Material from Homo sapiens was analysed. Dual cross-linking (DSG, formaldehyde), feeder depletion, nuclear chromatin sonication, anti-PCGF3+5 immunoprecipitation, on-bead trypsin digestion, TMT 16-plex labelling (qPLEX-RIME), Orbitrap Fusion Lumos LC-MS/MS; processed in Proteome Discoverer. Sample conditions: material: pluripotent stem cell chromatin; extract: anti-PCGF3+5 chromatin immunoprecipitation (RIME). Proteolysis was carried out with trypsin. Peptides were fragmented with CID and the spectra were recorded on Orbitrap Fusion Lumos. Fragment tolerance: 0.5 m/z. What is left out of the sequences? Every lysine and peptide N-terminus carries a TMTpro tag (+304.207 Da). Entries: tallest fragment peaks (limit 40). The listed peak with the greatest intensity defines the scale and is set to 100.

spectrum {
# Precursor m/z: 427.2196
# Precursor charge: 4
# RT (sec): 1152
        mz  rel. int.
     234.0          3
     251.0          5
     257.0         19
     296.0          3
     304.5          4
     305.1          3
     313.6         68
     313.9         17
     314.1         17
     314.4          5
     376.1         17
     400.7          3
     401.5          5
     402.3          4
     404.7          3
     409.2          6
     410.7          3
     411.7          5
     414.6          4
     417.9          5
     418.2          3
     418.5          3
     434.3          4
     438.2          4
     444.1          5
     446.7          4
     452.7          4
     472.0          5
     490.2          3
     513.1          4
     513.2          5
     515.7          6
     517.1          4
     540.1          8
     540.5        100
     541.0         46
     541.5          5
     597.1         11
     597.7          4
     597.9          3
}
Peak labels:
y3 +NSR 376.1
y4 +H 513.2
y4++ 257.0
y5++ +I 313.6
b6++ 541.0
b7++ +I 597.1
Top candidate: RPEDYDIHNSR
ID confidence: fair
Precursor neutral mass: 1704.849 Da